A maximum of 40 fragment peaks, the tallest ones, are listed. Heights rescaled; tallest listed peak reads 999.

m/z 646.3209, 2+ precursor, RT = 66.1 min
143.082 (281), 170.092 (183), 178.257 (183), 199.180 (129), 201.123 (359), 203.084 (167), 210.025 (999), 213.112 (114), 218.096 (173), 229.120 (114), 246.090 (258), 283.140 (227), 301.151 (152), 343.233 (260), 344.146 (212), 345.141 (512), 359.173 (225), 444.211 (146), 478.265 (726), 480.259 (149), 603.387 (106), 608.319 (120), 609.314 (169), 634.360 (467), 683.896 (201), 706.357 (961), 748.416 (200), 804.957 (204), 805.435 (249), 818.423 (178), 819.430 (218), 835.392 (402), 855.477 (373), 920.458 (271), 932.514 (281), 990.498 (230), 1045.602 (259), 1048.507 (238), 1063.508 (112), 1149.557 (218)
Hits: {"[Carbamyl]-VTGADVPMPYAK": 0.90}
Molecular formula: C57H90N14O18S; Calculated mass: 1290.6278 Da; Matched intensity: 40%; Cleavages seen: 8 of 11; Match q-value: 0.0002; Measured neutral mass: 1290.627 Da
Fragment ions: 143.082 b1+, 201.123 y2-NH3+, 283.140 b3-H2O+, 301.151 b3+, 345.141 TGAD internal, 478.265 y4+, 609.314 y5+, 706.357 y6+, 805.435 y7+, 920.458 y8+, 1048.507 y10+, 1149.557 y11+

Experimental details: Sample origin: Mus musculus. Sample details: material: liver; time: adult; extract: 80S ribosome (monosome) proteins. The proteins underwent trypsin digestion. The measurements used Orbitrap Fusion Lumos as the mass spectrometer and HCD for fragmentation.